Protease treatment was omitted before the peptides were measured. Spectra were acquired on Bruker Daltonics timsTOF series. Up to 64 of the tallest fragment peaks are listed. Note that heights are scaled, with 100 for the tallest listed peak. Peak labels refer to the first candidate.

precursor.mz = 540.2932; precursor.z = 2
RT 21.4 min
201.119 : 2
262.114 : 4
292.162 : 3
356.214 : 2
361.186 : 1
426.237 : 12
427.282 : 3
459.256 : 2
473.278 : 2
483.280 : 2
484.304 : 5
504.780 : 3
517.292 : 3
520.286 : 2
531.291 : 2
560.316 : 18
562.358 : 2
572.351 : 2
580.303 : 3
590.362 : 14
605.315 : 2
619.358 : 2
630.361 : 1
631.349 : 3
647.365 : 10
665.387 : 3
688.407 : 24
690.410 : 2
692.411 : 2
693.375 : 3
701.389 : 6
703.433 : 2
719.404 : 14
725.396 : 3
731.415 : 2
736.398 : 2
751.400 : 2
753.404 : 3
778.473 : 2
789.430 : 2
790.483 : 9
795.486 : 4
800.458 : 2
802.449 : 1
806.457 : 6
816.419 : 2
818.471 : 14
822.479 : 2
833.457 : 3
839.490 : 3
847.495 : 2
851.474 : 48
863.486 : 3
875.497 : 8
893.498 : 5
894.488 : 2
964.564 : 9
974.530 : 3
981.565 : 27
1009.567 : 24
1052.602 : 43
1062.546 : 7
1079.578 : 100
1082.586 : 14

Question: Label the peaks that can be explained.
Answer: y(2) +GW = 262.114, y(3) +V = 361.186, y(5) +KA = 560.316, y(6) +K = 688.407, y(7) +Y = 851.474, y(7)^2 = 426.237, y(8) +I = 964.564, b(4) = 520.286, b(6) +KA = 719.404, b(7) +V = 818.471, b(8) +G = 875.497, b(5)-18 = 630.361, b(5)-17 = 631.349, b(6)-18 = 701.389, b(7)-18 = 800.458, a(2) = 201.119, a(7) = 790.483, a(8) = 847.495, parent-18^2 = 531.291, parent = 1079.578

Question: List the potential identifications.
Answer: DIYKKAVGW
Confidence in the match: 99%

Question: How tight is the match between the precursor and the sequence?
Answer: Against the calculated m/z of 540.2978, the error is -8.6 ppm.

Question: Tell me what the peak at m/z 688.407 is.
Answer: m/z 688.407 is identified as y(6), representing the last 6 residues (KKAVGW), charge 1+.

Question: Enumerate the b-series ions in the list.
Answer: b4, b6, b7 and b8.

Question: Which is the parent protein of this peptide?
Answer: WD repeat-containing protein 75 (WDR75, Q8IWA0), residues 480 to 488.